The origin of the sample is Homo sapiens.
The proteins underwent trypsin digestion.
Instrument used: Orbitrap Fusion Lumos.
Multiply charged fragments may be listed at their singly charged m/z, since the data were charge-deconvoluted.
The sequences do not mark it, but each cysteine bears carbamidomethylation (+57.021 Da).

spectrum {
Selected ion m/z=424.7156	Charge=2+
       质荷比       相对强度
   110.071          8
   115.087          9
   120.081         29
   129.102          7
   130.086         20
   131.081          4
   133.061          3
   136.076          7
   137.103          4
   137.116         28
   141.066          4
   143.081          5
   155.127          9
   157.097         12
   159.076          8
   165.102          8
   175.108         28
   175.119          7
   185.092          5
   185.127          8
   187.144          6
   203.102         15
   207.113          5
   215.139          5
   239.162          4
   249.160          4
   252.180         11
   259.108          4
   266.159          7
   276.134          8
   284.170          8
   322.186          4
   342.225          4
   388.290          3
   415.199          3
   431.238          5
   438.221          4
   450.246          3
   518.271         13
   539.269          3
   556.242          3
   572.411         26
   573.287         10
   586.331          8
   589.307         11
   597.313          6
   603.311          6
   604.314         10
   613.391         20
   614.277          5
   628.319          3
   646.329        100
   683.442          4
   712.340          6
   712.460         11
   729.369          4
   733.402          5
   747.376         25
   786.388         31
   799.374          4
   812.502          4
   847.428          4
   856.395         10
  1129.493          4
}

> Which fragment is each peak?
155.13 y1
284.17 y2
431.24 y3
518.27 y4
589.31 y5
646.33 y6
747.38 y7
203.10 b2
137.12 y1-H2O
266.16 y2-H2O
628.32 y6-H2O
729.37 y7-H2O
185.09 b2-H2O
175.11 a2
131.08 internal TG-CO
141.07 internal TG-H2O
159.08 internal TG
120.08 imm F

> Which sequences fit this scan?
TTGASFEK(+8.01) (confidence 99%)

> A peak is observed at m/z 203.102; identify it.
m/z: 203.102 | Ion: b2 | Description: the first 2 residues (TT), charge 1+